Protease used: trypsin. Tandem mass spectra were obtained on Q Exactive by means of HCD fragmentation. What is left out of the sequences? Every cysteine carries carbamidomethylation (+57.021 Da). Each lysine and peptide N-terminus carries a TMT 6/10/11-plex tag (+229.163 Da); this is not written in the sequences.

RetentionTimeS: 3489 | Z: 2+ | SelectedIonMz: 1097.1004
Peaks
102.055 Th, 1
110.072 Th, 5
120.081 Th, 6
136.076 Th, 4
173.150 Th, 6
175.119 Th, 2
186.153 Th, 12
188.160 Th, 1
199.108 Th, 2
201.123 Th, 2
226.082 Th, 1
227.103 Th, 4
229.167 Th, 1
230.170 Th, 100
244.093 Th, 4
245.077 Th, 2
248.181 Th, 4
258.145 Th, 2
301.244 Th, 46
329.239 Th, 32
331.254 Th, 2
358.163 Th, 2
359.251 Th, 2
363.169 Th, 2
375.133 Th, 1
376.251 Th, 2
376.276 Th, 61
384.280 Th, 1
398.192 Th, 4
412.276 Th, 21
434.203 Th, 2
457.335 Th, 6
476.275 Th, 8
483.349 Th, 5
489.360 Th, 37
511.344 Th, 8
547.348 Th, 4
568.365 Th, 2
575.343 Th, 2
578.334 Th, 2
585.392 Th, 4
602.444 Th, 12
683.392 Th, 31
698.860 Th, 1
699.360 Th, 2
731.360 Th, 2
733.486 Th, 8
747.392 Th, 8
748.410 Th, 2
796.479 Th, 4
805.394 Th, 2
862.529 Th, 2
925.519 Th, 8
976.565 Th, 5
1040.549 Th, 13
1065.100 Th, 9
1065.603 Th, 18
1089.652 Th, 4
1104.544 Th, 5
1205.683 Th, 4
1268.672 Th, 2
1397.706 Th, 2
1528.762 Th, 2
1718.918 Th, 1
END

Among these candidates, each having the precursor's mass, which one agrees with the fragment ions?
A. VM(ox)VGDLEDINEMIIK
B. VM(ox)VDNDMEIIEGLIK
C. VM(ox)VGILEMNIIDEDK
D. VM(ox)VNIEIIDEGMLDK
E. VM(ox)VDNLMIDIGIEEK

A, peptide VM(ox)VGDLEDINEMIIK.

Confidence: almost certain, 99%
Peak labels:
mz,ion
230.17,intact tag
376.28,y1
301.24,a1
489.36,y2
329.24,b1
683.39,b5-CH4SO
412.28,b2-CH4SO
1065.60,precursor-CH4SO++ isotope
1040.55,b8-CH4SO
602.44,y3
1065.10,precursor-CH4SO++
476.28,b2
747.39,b5
925.52,b7-CH4SO
511.34,b3-CH4SO
733.49,y4
976.57,y6
1104.54,b8
547.35,a3
796.48,b6-CH4SO
244.09,int(NE)
1089.65,y7
862.53,y5
568.37,b4-CH4SO
575.34,b3
359.25,y1-NH3
245.08,int(ED)
358.16,int(DLE)
226.08,int(NE-H2O)
375.13,int(NEM)
102.06,E immonium